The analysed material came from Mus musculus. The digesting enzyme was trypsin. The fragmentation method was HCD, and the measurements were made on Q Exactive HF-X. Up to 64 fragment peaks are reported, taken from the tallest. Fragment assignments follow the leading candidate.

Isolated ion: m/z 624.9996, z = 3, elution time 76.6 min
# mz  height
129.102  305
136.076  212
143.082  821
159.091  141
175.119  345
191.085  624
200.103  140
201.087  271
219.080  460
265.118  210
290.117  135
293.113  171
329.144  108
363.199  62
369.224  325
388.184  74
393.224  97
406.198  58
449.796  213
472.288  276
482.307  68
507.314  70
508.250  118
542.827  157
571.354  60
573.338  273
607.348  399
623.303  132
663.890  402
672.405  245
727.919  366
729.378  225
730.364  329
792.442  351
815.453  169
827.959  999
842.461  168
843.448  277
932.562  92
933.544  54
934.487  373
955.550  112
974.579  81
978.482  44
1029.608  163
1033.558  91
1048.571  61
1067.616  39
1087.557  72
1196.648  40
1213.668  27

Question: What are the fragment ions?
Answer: 175.119 (y1) | 191.085 (a2) | 201.087 (internal AE) | 219.080 (b2) | 290.117 (b3) | 329.144 (internal AEQ) | 449.796 (y7(2+)) | 507.314 (y8(2+)) | 542.827 (y9(2+)) | 607.348 (y10(2+)) | 663.890 (y11(2+)) | 727.919 (y12(2+)) | 792.442 (y13(2+)) | 827.959 (y14(2+)) | 1067.616 (y9-NH3)

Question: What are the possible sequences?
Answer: SMAEQIEADVILLRER (99%)

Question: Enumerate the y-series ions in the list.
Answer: y1, y7, y8, y9, y10, y11, y12, y13 and y14.

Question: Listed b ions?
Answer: b2 and b3.

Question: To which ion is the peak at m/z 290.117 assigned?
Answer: m/z 290.117 represents b3, namely the first 3 residues (SMA), charge 1+.

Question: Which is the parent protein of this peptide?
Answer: GTP-binding protein 1 (Gtpbp1, O08582), residues 122 to 137.